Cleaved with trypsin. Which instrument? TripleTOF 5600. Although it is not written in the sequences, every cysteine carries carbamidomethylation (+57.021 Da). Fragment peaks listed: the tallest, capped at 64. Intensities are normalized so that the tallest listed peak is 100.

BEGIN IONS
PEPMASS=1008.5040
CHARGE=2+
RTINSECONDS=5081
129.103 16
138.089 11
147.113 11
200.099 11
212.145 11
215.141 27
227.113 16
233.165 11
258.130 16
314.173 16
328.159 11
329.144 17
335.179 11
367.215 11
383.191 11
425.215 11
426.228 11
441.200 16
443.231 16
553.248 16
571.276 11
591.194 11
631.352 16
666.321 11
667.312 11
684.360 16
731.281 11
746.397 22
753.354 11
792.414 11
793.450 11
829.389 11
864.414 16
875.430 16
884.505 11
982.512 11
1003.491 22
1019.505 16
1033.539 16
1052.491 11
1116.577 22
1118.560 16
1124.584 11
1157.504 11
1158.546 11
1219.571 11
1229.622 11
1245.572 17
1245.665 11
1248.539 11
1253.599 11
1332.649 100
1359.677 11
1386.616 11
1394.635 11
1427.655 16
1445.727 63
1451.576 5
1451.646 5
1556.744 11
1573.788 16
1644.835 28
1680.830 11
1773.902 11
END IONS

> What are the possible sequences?
- ELEAQLSELQEDLELEK 99%

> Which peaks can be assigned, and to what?
129.103 y1-H2O, 147.113 y1, 215.141 a2, 314.173 internal-LEA, 329.144 internal-EAQ, 571.276 b5, 684.360 b6, 746.397 y6, 875.430 y7, 1003.491 y8, 1116.577 y9, 1253.599 b11-NH3, 1332.649 y11, 1445.727 y12, 1556.744 y13-NH3, 1573.788 y13, 1644.835 y14, 1773.902 y15

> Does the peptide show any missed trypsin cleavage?
No missed cleavages.

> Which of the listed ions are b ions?
b5 and b6.

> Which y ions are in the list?
y1, y6, y7, y8, y9, y11, y12, y13, y14 and y15.